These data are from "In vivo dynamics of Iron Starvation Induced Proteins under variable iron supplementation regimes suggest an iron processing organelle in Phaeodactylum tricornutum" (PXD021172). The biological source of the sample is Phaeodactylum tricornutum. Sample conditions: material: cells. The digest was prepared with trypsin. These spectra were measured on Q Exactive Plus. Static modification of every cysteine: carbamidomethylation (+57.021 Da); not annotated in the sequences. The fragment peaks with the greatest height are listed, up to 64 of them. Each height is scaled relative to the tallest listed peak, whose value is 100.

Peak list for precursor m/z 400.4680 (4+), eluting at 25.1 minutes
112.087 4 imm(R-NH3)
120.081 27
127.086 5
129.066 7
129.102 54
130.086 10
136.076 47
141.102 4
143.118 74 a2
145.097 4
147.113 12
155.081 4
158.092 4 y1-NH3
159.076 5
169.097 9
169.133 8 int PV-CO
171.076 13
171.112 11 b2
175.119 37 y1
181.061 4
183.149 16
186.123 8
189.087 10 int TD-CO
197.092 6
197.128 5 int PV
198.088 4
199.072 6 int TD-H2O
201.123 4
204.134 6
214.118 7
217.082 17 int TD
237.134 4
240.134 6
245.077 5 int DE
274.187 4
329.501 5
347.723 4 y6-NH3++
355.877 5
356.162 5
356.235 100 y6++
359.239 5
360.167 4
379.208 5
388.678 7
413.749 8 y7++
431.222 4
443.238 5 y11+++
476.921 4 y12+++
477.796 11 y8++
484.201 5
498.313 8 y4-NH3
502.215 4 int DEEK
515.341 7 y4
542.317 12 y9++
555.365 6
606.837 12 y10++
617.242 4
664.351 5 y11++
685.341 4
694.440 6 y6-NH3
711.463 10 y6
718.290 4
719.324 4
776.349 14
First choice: GLTDEEKDPVALRR
How sure: 99%
PTMs: none
Chemical formula: C67H115N21O24
Mass error: +0.3 ppm
Intensity explained: 52%
Bonds covered: 9 of 13
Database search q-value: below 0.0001
Species: Phaeodactylum tricornutum
Residues whose order the peaks leave open: G1-L2, P9-V10, A11-R13